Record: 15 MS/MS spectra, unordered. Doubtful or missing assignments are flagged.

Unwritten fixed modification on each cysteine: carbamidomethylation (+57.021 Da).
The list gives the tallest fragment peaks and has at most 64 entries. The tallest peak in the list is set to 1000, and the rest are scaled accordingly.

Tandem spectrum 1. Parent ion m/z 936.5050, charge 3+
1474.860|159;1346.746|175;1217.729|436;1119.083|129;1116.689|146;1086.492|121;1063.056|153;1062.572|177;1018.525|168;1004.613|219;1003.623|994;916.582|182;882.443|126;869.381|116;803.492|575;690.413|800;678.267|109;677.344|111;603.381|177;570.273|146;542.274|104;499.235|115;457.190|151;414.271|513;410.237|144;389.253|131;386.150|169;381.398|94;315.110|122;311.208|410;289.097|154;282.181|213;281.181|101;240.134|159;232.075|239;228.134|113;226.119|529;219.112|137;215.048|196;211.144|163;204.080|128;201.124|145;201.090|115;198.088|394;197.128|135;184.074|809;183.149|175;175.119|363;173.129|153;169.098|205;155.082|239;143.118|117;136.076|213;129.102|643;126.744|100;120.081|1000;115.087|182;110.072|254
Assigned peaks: 175.119 = y1; 389.253 = y3; 603.381 = y5; 690.413 = y6; 803.492 = y7; 916.582 = y8; 1003.623 = y9; 1116.689 = y10; 1217.729 = y11; 1474.860 = y13; 1062.572 = y19(2+); 232.075 = b2; 289.097 = b3; 386.150 = b4; 457.190 = b5; 570.273 = b6; 882.443 = b9; 1018.525 = y18-17(2+); 204.080 = a2; 542.274 = a6; 155.082 = internal GP; 169.098 = internal PA; 173.129 = internal IS-28; 201.124 = internal IS; 226.119 = internal GPA; 282.181 = internal PAI; 315.110 = internal CGP; 120.081 = F immonium
Rank 1: ACGPAILAQGDFMKETISILSTIITR as its M+1 isotope (99%)
Explained intensity: 56%
Cleavages seen: 17 of 25

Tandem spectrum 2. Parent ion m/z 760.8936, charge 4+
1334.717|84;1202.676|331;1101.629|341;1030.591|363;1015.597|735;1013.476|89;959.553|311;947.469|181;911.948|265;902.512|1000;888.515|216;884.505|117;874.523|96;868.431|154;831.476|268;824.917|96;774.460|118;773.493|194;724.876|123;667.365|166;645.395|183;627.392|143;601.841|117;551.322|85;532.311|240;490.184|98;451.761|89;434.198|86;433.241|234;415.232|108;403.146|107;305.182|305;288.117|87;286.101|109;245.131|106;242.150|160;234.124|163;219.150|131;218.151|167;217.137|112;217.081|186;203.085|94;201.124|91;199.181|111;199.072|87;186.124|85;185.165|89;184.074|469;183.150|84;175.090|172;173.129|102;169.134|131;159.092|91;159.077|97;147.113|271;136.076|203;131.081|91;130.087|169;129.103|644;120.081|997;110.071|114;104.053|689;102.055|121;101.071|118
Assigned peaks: 147.113 = y1; 218.151 = y2; 305.182 = y3; 433.241 = y4; 532.311 = y5; 645.395 = y6; 773.493 = y7; 888.515 = y8; 959.553 = y9; 1030.591 = y10; 1101.629 = y11; 551.322 = y11(2+); 1202.676 = y12; 601.841 = y12(2+); 667.365 = y13(2+); 724.876 = y14(2+); 824.917 = y16(2+); 868.431 = y17(2+); 911.948 = y18(2+); 947.469 = y19(2+); 627.392 = b6; 774.460 = b7; 831.476 = b8; 902.512 = b9; 451.761 = b9(2+); 1015.597 = b10; 129.103 = y1-18; 130.087 = y1-17; 201.124 = y2-17; 415.232 = y4-18; 884.505 = b9-18; 874.523 = a9; 131.081 = internal SA-28; 159.077 = internal SA; 175.090 = internal MA-28; 199.072 = internal SE-18; 203.085 = internal MA; 217.081 = internal SE; 217.137 = internal LM-28; 242.150 = internal LQ; 245.131 = internal LM; 403.146 = internal SEAD; 101.071 = Q immonium; 102.055 = E immonium; 104.053 = M immonium; 120.081 = F immonium
Rank 1: KVLQSAFGALMASSEADMTAAADKLVQSAK as its M+1 isotope (99%)
Explained intensity: 83%
Cleavages seen: 23 of 29

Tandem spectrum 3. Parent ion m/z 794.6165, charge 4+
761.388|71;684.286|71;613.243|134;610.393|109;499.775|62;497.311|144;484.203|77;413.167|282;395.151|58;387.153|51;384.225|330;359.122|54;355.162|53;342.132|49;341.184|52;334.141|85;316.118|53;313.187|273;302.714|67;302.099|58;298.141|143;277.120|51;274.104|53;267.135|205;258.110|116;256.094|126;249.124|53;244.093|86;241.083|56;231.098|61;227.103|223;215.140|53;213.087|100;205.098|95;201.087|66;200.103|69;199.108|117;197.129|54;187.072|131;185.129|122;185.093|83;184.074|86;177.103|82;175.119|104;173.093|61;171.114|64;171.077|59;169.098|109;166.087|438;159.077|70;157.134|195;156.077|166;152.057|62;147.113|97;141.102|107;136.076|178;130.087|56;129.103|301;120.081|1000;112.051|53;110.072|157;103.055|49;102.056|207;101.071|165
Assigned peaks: 166.087 = y1; 267.135 = y2; 185.129 = b2; 313.187 = b3; 384.225 = b4; 497.311 = b5; 610.393 = b6; 249.124 = y2-18; 157.134 = a2; 258.110 = internal ADA; 298.141 = internal PEA; 302.099 = internal ADD; 334.141 = internal EGF; 359.122 = internal DDQ; 387.153 = internal EADA; 413.167 = internal PEAD; 484.203 = internal PEADA; 101.071 = Q immonium; 102.056 = E immonium; 120.081 = F immonium; 136.076 = Y immonium
Rank 1: AIQAILYSTEEGFEIPEADAEAADDQETF as its M+2 isotope (90%)
Explained intensity: 53%
Cleavages seen: 7 of 28

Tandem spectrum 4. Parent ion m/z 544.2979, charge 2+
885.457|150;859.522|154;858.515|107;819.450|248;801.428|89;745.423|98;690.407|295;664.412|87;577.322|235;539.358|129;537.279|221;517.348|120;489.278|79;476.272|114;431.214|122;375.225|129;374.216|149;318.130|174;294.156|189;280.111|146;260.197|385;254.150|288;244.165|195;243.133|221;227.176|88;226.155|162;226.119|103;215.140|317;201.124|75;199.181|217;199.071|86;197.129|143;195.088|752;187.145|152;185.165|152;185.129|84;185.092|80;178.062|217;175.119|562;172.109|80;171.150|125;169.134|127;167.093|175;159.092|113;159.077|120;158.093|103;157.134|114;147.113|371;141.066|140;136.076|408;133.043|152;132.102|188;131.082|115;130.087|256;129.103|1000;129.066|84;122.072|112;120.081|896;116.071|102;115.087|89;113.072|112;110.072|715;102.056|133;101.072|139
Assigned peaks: no assignments
Rank 1: unidentified

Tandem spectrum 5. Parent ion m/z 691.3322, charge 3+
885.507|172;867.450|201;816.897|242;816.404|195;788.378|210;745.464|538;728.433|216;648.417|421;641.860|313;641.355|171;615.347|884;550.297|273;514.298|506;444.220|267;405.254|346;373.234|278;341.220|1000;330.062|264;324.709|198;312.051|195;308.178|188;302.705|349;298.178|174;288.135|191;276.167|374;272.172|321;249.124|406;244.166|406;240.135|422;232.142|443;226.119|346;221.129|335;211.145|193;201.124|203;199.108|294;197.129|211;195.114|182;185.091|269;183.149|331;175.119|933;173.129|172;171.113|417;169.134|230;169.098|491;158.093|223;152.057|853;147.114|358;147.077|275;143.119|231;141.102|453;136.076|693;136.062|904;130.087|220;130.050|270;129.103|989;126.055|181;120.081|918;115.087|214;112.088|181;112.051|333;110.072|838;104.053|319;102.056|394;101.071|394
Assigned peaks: 147.114 = y1; 244.166 = y2; 341.220 = y3; 171.113 = y3(2+); 648.417 = y6; 324.709 = y6(2+); 745.464 = y7; 373.234 = y7(2+); 129.103 = y1-18; 130.087 = y1-17; 728.433 = y7-17; 405.254 = internal PPPL; 102.056 = E immonium; 110.072 = H immonium
Rank 1: KHNTGSTSSDET[Phospho]PPPLPPK as its M+2 isotope (15%); or KHNTGSTSS[Phospho]DETPPPLPPK as its M+2 isotope (10%); or KHNTGS[Phospho]TSSDETPPPLPPK as its M+2 isotope (10%); or KHNTGSTS[Phospho]SDETPPPLPPK as its M+2 isotope (10%); or other (55%)
The doubt is over which residue is modified.

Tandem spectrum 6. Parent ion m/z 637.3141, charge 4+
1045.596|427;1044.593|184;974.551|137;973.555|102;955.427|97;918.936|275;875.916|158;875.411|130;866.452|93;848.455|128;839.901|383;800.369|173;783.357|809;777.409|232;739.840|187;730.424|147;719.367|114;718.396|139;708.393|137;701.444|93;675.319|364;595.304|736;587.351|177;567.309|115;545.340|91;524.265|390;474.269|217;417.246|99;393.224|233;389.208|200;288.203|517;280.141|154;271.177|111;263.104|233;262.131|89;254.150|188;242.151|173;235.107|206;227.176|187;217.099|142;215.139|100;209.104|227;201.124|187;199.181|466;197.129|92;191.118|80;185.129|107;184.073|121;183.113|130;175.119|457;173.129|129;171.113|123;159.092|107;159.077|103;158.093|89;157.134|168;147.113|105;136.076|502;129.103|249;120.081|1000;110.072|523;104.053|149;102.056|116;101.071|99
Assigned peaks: 175.119 = y1; 288.203 = y2; 417.246 = y3; 474.269 = y4; 587.351 = y5; 718.396 = y6; 675.319 = y11(2+); 739.840 = y12(2+); 783.357 = y13(2+); 839.901 = y14(2+); 875.411 = y15(2+); 918.936 = y16(2+); 209.104 = b2; 280.141 = b3; 393.224 = b4; 524.265 = b5; 595.304 = b6; 708.393 = b7; 866.452 = b9; 158.093 = y1-17; 271.177 = y2-17; 262.131 = b3-18; 777.409 = b8-18; 389.208 = b8-18(2+); 848.455 = b9-18; 567.309 = a6; 157.134 = internal AL-28; 159.077 = internal SA; 171.113 = internal IG; 173.129 = internal LS-28; 183.113 = internal LS-18; 185.129 = internal AL; 201.124 = internal LS; 102.056 = E immonium; 104.053 = M immonium; 110.072 = H immonium; 875.916 = y15(2+) iso1
Rank 1: HAALMALSAISEGCREEMIGELR as its M+2 isotope (99%)
Explained intensity: 60%
Cleavages seen: 17 of 22

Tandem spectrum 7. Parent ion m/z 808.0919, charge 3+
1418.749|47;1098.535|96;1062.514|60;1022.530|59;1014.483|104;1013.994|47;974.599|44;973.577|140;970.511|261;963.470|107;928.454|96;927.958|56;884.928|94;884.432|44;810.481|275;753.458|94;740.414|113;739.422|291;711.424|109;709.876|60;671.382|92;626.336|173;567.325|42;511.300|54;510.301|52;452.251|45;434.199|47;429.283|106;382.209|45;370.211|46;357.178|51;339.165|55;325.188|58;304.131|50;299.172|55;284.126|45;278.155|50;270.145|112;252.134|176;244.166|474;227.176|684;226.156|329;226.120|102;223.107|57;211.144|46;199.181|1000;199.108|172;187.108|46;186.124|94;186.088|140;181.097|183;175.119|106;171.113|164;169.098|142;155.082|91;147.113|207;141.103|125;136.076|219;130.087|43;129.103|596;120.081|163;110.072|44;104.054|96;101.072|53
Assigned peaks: 147.113 = y1; 244.166 = y2; 429.283 = y4; 753.458 = y7; 810.481 = y8; 1418.749 = y13; 709.876 = y13(2+); 884.432 = y16(2+); 927.958 = y17(2+); 963.470 = y18(2+); 1013.994 = y19(2+); 1062.514 = y20(2+); 227.176 = b2; 129.103 = y1-18; 130.087 = y1-17; 226.156 = y2-18; 199.181 = a2; 141.103 = internal AP-28; 155.082 = internal GP; 169.098 = internal AP; 171.113 = internal PT-28; 181.097 = internal PT-18; 186.124 = internal KG; 199.108 = internal PT; 226.120 = internal PQ; 252.134 = internal APT-18; 270.145 = internal APT; 325.188 = internal PQV; 357.178 = internal PTAS; 382.209 = internal GPQV; 510.301 = internal PQVGK; 101.072 = Q immonium; 104.054 = M immonium; 120.081 = F immonium; 136.076 = Y immonium; 511.300 = internal PQVGK iso1; 884.928 = y16(2+) iso1; 928.454 = y17(2+) iso1
Rank 1: LIAPTASYADSDMFKGPQVGKPK as its M+1 isotope (99%)
Explained intensity: 74%
Cleavages seen: 12 of 22

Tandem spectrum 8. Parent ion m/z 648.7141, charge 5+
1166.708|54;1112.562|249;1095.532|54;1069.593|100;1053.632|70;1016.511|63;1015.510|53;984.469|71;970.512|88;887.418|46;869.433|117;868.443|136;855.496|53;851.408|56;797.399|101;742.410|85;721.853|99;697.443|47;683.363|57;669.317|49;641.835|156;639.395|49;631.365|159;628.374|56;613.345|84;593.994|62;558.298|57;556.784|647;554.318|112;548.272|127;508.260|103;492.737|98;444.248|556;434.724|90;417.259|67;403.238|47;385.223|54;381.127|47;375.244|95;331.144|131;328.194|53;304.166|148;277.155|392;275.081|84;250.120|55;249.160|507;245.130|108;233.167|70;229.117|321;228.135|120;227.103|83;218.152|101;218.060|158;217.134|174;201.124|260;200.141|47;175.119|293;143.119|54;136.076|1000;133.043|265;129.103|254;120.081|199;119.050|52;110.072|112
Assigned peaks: 417.259 = y3; 554.318 = y4; 683.363 = y5; 797.399 = y6; 868.443 = y7; 434.724 = y7(2+); 1015.510 = y8; 508.260 = y8(2+); 1112.562 = y9; 556.784 = y9(2+); 641.835 = y11(2+); 721.853 = y12(2+); 277.155 = b2; 129.103 = y1-18; 851.408 = y7-17; 1095.532 = y9-17; 548.272 = y9-17(2+); 249.160 = a2; 200.141 = internal IN-28; 217.134 = internal PF-28; 218.060 = internal CG; 227.103 = internal PE; 228.135 = internal IN; 245.130 = internal PF; 275.081 = internal CN; 331.144 = internal CGL; 381.127 = internal YCG; 110.072 = H immonium; 120.081 = F immonium; 133.043 = C(cam) immonium; 136.076 = Y immonium; 1016.511 = y8 iso1
Rank 1: IYINTDKPEIATCNYCGLPFANEHNRK as its M+1 isotope (75%); or IYIN[Deamidated]TDKPEIATCNYCGLPFANEHNRK (10%); or IYINTDKPEIATCN[Deamidated]YCGLPFANEHNRK (5%)
The 1 Da shift has two readings: isotope or deamidation.

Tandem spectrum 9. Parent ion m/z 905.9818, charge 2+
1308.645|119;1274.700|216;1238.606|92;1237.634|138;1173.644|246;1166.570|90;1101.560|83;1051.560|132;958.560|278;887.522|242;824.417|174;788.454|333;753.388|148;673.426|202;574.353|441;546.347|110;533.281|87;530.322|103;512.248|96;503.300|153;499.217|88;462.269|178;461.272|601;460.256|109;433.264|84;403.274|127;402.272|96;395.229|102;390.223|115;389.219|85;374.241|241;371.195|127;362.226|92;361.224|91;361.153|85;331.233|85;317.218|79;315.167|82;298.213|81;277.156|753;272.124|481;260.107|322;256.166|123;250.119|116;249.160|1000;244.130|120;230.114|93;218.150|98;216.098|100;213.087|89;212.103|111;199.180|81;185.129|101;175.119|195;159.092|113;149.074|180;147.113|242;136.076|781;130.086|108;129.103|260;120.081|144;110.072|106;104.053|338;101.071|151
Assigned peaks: 147.113 = y1; 317.218 = y3; 374.241 = y4; 461.272 = y5; 574.353 = y6; 673.426 = y7; 788.454 = y8; 887.522 = y9; 958.560 = y10; 1173.644 = y12; 1274.700 = y13; 277.156 = b2; 129.103 = y1-18; 130.086 = y1-17; 249.160 = a2; 212.103 = internal QT-18; 216.098 = internal SQ; 230.114 = internal QT; 260.107 = internal MQ; 315.167 = internal ISGG; 361.153 = internal MQT; 101.071 = Q immonium; 104.053 = M immonium; 136.076 = Y immonium
Rank 1: YLMQTSQAVDVISGGIK as its M+1 isotope (98%)
Explained intensity: 60%
Cleavages seen: 12 of 16

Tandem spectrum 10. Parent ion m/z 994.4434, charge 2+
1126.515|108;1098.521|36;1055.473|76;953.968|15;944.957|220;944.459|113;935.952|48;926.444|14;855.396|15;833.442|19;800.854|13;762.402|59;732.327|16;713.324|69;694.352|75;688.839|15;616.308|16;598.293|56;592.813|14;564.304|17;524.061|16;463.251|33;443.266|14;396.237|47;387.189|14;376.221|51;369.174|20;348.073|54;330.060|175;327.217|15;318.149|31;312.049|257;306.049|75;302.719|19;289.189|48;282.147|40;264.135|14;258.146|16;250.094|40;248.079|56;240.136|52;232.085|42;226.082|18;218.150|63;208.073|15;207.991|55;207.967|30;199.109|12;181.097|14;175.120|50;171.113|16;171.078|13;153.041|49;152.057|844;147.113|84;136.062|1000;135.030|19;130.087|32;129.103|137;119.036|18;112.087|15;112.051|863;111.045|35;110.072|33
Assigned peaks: 147.113 = y1; 218.150 = y2; 289.189 = y3; 376.221 = y4; 463.251 = y5; 564.304 = y6; 762.402 = y8; 833.442 = y9; 327.217 = b3; 129.103 = y1-18; 130.087 = y1-17; 396.237 = b4-98; 598.293 = b6-98; 713.324 = b7-98; 855.396 = b9-98; 926.444 = b10-98; 1055.473 = b11-98; 1126.515 = b12-98; 944.459 = prec-98(2+); 112.087 = R-17 immonium; 944.957 = prec-98(2+) iso1
Rank 1: RAVS[Phospho]SDDAAAEAPTTSSAAK as its M+2 isotope (75%); or RAVSS[Phospho]DDAAAEAPTTSSAAK as its M+2 isotope (25%)
The doubt is over which residue is modified.

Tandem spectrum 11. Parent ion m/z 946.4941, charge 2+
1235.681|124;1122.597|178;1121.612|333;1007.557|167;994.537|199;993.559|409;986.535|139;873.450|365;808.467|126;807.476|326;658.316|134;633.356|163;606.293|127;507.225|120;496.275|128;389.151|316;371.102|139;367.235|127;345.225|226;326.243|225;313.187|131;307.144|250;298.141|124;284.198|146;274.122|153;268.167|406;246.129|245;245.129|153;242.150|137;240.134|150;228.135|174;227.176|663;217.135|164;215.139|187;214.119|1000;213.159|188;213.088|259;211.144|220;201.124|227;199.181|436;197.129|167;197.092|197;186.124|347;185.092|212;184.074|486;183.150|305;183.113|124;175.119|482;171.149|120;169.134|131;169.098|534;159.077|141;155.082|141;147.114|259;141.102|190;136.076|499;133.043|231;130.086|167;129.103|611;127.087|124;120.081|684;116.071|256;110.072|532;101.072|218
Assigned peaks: no assignments
Rank 1: not identified

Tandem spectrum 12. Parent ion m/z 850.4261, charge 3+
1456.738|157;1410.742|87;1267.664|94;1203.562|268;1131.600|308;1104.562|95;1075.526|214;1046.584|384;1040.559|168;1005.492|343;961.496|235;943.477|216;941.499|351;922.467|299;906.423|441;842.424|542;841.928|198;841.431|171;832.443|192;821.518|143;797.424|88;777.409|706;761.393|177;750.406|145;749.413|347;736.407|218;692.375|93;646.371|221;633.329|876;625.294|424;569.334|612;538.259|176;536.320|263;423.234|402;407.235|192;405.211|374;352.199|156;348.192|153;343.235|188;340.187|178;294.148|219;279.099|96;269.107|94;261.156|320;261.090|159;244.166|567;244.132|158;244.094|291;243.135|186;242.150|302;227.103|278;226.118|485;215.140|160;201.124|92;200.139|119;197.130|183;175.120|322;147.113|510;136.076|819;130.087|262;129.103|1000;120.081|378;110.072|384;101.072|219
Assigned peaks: 147.113 = y1; 294.148 = y2; 407.235 = y3; 633.329 = y5; 906.423 = y8; 1005.492 = y9; 1104.562 = y10; 215.140 = b2; 352.199 = b3; 423.234 = b4; 536.320 = b5; 797.424 = b8; 538.259 = b10(2+); 1203.562 = b11; 129.103 = y1-18; 130.087 = y1-17; 343.235 = y3-64; 569.334 = y5-64; 842.424 = y8-64; 941.499 = y9-64; 1040.559 = y10-64; 1456.738 = y13-17; 197.130 = b2-18; 692.375 = b7-18; 841.431 = b16-18(2+); 841.928 = b16-17(2+); 226.118 = internal VGS-18; 244.132 = internal VGS; 340.187 = internal PEL; 101.072 = Q immonium; 110.072 = H immonium; 136.076 = Y immonium
Rank 1: LTHALSSSYDQLQVVGSEPELM[Oxidation]K as its M+1 isotope (98%)
Explained intensity: 56%
Cleavages seen: 14 of 22

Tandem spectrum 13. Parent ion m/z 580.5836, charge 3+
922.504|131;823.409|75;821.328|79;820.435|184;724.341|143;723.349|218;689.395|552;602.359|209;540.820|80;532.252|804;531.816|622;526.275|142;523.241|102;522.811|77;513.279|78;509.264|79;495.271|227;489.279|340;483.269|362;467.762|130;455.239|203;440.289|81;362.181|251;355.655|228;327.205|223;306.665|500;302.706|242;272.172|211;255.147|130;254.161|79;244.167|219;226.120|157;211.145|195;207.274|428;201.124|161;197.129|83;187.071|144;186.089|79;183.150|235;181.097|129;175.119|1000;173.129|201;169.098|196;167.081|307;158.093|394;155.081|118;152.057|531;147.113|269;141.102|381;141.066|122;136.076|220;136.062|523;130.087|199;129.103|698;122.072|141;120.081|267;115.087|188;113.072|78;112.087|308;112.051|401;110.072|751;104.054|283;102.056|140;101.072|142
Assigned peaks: 175.119 = y1; 489.279 = y4; 602.359 = y5; 689.395 = y6; 820.435 = y7; 158.093 = y1-17; 509.264 = y9-98(2+); 455.239 = b5-98; 526.275 = b6-98; 821.328 = b8-98; 101.072 = Q immonium; 104.054 = M immonium; 112.087 = R-17 immonium
Rank 1: RT[Phospho]GTGAS[Phospho]QMSLNSLR as its M+1 isotope (60%); or RTGT[Phospho]GAS[Phospho]QMSLNSLR as its M+1 isotope (40%)
The doubt is over which residue is modified.

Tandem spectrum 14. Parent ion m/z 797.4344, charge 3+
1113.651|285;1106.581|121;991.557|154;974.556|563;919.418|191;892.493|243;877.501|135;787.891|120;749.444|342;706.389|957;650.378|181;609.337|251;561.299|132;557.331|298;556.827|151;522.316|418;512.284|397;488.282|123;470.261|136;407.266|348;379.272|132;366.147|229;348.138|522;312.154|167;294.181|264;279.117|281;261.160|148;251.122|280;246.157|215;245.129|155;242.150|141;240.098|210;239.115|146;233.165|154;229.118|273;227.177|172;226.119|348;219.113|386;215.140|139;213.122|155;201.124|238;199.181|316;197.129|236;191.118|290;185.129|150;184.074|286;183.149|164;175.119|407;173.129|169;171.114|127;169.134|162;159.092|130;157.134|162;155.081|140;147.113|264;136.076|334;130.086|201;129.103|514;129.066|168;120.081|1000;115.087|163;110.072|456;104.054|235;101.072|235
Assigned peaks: 175.119 = y1; 522.316 = y4; 650.378 = y5; 749.444 = y6; 877.501 = y7; 974.556 = y8; 155.081 = b2-18; 101.072 = Q immonium; 110.072 = H immonium; 120.081 = F immonium
Rank 1: ATNFLFHTLLQEPQVQPHLR as its M+1 isotope (75%); or ATN[Deamidated]FLFHTLLQEPQVQPHLR (5%); or other (20%)
The 1 Da shift has two readings: isotope or deamidation.

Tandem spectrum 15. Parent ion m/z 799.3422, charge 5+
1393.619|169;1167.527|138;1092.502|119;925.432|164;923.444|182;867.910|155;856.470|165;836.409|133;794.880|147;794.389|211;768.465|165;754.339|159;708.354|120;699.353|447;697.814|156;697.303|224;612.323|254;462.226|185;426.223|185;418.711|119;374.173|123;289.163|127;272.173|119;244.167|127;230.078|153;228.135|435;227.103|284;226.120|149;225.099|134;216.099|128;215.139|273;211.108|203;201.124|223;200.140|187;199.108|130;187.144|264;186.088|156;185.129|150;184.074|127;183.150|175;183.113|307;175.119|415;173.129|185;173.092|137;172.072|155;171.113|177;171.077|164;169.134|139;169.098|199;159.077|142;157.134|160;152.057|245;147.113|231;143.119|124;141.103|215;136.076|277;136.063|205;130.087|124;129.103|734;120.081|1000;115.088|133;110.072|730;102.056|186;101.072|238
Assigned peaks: 175.119 = y1; 289.163 = y2; 426.223 = y3; 612.323 = y5; 699.353 = y6; 836.409 = y7; 418.711 = y7(2+); 923.444 = y8; 462.226 = y8(2+); 1167.527 = y10; 1393.619 = y12; 697.303 = y12(2+); 754.339 = y13(2+); 867.910 = y16(2+); 1092.502 = y20(2+); 228.135 = b2; 211.108 = b2-17; 200.140 = a2; 216.099 = internal AGS; 101.072 = Q immonium; 102.056 = E immonium; 110.072 = H immonium
Rank 1: INGDNDAGSETSSIHQT[Phospho]PHTNGGINPEEDSHSSVHNR as its M+2 isotope (30%); or INGDNDAGS[Phospho]ETSSIHQTPHTNGGINPEEDSHSSVHNR as its M+2 isotope (15%); or INGDNDAGSETS[Phospho]SIHQTPHTNGGINPEEDSHSSVHNR as its M+2 isotope (10%); or INGDNDAGSETSS[Phospho]IHQTPHTNGGINPEEDSHSSVHNR as its M+2 isotope (10%); or other (35%)
The doubt is over which residue is modified.

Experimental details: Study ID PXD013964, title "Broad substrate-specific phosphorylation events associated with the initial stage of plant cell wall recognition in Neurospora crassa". Sample from Neurospora crassa. Protease: trypsin. Instrument | Q Exactive.